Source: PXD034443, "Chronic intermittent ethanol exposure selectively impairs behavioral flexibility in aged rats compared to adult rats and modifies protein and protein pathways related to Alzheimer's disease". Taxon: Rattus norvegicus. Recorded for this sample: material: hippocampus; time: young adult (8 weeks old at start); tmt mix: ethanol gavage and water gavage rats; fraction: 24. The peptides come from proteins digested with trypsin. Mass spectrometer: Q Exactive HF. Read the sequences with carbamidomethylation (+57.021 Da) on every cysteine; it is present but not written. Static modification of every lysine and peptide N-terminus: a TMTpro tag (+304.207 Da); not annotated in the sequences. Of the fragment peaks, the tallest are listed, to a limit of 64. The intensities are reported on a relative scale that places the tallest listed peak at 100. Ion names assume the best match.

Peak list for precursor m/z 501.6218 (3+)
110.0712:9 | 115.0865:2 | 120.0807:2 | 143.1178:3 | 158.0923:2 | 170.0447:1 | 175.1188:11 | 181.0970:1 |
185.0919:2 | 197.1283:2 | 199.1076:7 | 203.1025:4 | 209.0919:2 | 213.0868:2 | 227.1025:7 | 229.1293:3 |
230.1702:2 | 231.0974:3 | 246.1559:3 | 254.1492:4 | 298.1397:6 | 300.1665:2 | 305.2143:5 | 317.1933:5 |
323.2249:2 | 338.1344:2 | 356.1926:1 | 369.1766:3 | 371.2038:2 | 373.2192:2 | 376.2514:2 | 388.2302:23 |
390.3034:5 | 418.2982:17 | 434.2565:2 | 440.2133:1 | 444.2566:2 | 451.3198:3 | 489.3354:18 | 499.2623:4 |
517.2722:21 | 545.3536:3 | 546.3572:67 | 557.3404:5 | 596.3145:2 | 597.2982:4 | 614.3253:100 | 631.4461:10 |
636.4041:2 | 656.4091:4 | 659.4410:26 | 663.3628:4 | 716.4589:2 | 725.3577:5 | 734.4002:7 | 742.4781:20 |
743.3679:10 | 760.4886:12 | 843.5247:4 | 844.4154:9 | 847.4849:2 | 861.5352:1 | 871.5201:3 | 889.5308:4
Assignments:
y1: 175.1188
y2: 246.1559
y3: 317.1933
y4: 388.2302
y5: 517.2722
y6: 614.3253
y7: 743.3679
y8: 844.4154
b1: 418.2982
b2: 489.3354
b3: 546.3572
b4: 659.4410
b5: 760.4886
b6: 889.5308
y1-NH3: 158.0923
y2-NH3: 229.1293
y3-NH3: 300.1665
y4-NH3: 371.2038
y5-H2O: 499.2623
y6-H2O: 596.3145
y6-NH3: 597.2982
y7-H2O: 725.3577
b5-H2O: 742.4781
b6-H2O: 871.5201
a1: 390.3034
a4: 631.4461
a6: 861.5352
int. EP-CO: 199.1076
int. TE-CO: 203.1025
int. EP-H2O: 209.0919
int. TE-H2O: 213.0868
int. EP: 227.1025
int. TE: 231.0974
int. PEA: 298.1397
int. PEAA: 369.1766
int. PEAAA: 440.2133
whole tag: 305.2143
ID: LAGLTEPEAAAR (almost certain)
Modifications: only the fixed ones | Cleavages seen: 11 of 11 | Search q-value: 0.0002 | Organism: Rattus norvegicus | Neutral mass: 1501.844 Da | Residues whose order the peaks leave open: none